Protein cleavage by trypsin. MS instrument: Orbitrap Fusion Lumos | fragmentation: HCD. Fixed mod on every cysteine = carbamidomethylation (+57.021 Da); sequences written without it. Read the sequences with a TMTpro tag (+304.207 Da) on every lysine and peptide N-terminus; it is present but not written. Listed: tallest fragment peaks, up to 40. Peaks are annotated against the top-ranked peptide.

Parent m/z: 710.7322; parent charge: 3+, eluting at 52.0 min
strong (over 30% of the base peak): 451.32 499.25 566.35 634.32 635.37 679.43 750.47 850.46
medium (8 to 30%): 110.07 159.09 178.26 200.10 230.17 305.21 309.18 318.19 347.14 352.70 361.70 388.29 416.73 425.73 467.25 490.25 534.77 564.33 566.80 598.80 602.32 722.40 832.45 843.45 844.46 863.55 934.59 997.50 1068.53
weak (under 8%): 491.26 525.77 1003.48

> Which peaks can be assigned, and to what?
y1+ 451.32; y2+ 566.35; y3+ 679.43; y4+ 750.47; y5+ 863.55; y6+ 934.59; b3+ 564.33; b4+ 635.37; b5+ 722.40; b6+ 850.46; b7+ 997.50; b8+ 1068.53; b6-H2O+ 832.45; int. AQ 200.10; int. QM[Oxidation]A 347.14; tag ion 305.21

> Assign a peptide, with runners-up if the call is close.
#1 GTTASQM[Oxidation]AQALALDK: 0.99

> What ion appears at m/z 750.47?
The signal at m/z 750.47 is annotated y4+: the last 4 residues (ALDK), charge 1+.

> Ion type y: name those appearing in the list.
y1, y2, y3, y4, y5 and y6.